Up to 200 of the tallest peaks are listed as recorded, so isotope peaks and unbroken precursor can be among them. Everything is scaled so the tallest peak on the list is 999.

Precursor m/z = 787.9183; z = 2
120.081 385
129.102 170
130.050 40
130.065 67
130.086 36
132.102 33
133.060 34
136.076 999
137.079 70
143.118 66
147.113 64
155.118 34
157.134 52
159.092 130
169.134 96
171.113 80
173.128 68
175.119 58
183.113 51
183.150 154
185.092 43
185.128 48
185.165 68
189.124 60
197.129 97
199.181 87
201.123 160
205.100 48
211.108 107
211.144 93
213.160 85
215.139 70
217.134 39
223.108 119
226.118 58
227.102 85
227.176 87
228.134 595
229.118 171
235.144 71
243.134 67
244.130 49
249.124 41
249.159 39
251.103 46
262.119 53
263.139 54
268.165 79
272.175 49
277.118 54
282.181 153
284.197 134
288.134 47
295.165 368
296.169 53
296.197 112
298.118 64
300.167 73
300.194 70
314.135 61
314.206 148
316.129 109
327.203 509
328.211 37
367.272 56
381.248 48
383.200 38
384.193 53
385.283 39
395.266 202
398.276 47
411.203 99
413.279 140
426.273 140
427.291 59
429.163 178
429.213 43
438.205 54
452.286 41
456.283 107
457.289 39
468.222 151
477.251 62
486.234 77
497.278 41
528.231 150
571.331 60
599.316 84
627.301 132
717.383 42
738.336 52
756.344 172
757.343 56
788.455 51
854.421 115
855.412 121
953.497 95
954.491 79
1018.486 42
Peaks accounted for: y1 at 132.102, immonium Y at 136.076, immonium Y 13C at 137.079, b2-17 at 211.108, b2 at 228.134, y2 at 295.165, y2 13C at 296.169, int(VVP) at 296.197, int(PES) at 314.135, b3 at 327.203, a4 at 398.276, b4 at 426.273, int(PESD) at 429.163, int(PESDV) at 528.231, int(PESDVV) at 627.301, b8 at 854.421, b9 at 953.497
Proposed peptides:
* VQVVPESDVVEVYL | almost certain, 99%
Mods: none | Theoretical neutral mass: 1573.8239 Da | Share of listed intensity explained: 37% | Neutral mass: 1573.822 Da | Cleavage: one end was not made by the enzyme | Residues whose order the peaks leave open: V1-Q2, P5-D8, V10-V12

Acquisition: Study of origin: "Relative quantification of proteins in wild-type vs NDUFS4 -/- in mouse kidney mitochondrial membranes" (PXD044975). Biological source: Mus musculus. Sample conditions: material: kidney mitochondrial membranes; genotype: Ndufs4 knockout (-/-); health: Leigh syndrome model; time: age 4-5 weeks. Protease: trypsin. Instrument = Q Exactive HF; fragmentation = HCD.